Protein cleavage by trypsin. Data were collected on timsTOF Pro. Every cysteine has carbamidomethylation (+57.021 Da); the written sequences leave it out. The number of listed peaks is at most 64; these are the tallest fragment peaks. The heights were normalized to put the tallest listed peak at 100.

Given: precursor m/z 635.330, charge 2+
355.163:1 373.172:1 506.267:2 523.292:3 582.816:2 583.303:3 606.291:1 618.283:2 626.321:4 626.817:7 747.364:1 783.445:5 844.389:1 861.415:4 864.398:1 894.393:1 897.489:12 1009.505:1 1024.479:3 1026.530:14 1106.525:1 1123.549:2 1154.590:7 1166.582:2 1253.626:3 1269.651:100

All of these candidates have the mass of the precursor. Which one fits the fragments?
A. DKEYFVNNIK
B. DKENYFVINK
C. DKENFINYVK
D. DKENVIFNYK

The answer is C. b and y ions with a match: 4 for A, 6 for B, 9 for C and 5 for D.

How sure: 99%
Ion assignments: b3-H2O = 355.16, b3 = 373.17, y4-NH3 = 506.27, y4 = 523.29, prec-H2O²⁺ = 626.32, prec-NH3²⁺ = 626.82, b6 = 747.36, y6 = 783.45, b7-NH3 = 844.39, b7 = 861.42, y7 = 897.49, y8-NH3 = 1009.51, b8 = 1024.48, y8 = 1026.53, b9-NH3 = 1106.53, b9 = 1123.55, prec = 1269.65